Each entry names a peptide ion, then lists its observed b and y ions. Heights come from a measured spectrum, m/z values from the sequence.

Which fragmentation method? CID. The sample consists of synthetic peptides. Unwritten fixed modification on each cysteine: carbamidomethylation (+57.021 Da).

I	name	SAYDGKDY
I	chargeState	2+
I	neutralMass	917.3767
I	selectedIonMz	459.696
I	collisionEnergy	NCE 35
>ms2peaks
{159.076, 23} [b2]
{182.081, 5} [y1]
{297.108, 3} [y2]
{322.140, 12} [b3]
{380.661, 57} [y6^2]
{416.180, 2} [y7^2]
{425.203, 2} [y3]
{437.167, 20} [b4]
{482.225, 15} [y4]
{597.251, 33} [y5]
{622.283, 2} [b6]
{737.310, 9} [b7]
{760.315, 100} [y6]

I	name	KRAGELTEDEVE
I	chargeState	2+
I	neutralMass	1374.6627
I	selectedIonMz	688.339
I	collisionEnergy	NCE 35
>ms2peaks
{247.129, 4} [y2]
{285.203, 2} [b2]
{328.198, 2} [b6^2]
{356.240, 3} [b3]
{376.171, 1} [y3]
{378.722, 1} [b7^2]
{443.243, 2} [b8^2]
{491.198, 2} [y4]
{500.757, 19} [b9^2]
{542.305, 13} [b5]
{565.278, 41} [b10^2]
{614.812, 100} [b11^2]
{624.291, 7} [y11^2]
{655.389, 11} [b6]
{721.289, 2} [y6]
{756.436, 6} [b7]
{834.373, 1} [y7]
{885.479, 13} [b8]
{1000.506, 20} [b9]
{1129.548, 12} [b10]
{1228.617, 3} [b11]
{1247.575, 4} [y11]

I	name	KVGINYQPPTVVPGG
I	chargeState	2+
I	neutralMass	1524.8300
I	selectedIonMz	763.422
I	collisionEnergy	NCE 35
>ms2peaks
{230.114, 17} [y3]
{329.182, 5} [y4]
{398.276, 2} [b4]
{599.335, 5} [b11^2]
{626.351, 2} [y7]
{648.869, 32} [b12^2]
{675.382, 4} [b6]
{697.396, 5} [b13^2]
{723.404, 36} [y8]
{725.906, 4} [b14^2]
{803.441, 38} [b7]
{851.462, 2} [y9]
{900.494, 3} [b8]
{1098.594, 1} [b10]
{1128.568, 1} [y11]
{1197.663, 12} [b11]
{1296.731, 100} [b12]
{1298.674, 3} [y13]

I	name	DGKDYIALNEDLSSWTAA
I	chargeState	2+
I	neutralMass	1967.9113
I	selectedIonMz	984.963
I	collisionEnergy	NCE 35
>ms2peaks
{301.151, 1} [b3]
{416.178, 7} [b4]
{448.219, 3} [y4]
{495.748, 2} [b9^2]
{535.251, 4} [y5]
{560.269, 3} [b10^2]
{579.241, 12} [b5]
{617.783, 2} [b11^2]
{622.283, 6} [y6]
{674.325, 11} [b12^2]
{692.325, 70} [b6]
{717.841, 6} [b13^2]
{735.367, 10} [y7]
{761.357, 9} [b14^2]
{763.362, 46} [b7]
{850.394, 14} [y8]
{854.397, 25} [b15^2]
{876.446, 100} [b8]
{898.939, 13} [y16^2]
{904.921, 39} [b16^2]
{927.449, 34} [y17^2]
{940.439, 92} [b17^2]
{990.489, 4} [b9]
{1093.480, 48} [y10]
{1119.532, 25} [b10]
{1206.564, 25} [y11]
{1234.559, 15} [b11]
{1277.601, 49} [y12]
{1347.643, 33} [b12]
{1390.685, 10} [y13]
{1434.675, 17} [b13]
{1521.707, 12} [b14]
{1553.748, 3} [y14]
{1668.775, 2} [y15]
{1707.786, 16} [b15]
{1808.834, 1} [b16]

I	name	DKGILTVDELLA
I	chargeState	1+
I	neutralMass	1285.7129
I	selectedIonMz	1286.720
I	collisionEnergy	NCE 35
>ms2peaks
{527.319, 5} [b5]
{628.366, 3} [b6]
{727.435, 11} [b7]
{842.462, 18} [b8]
{971.504, 15} [b9]
{1084.589, 53} [b10]
{1171.693, 15} [y11]
{1197.672, 100} [b11]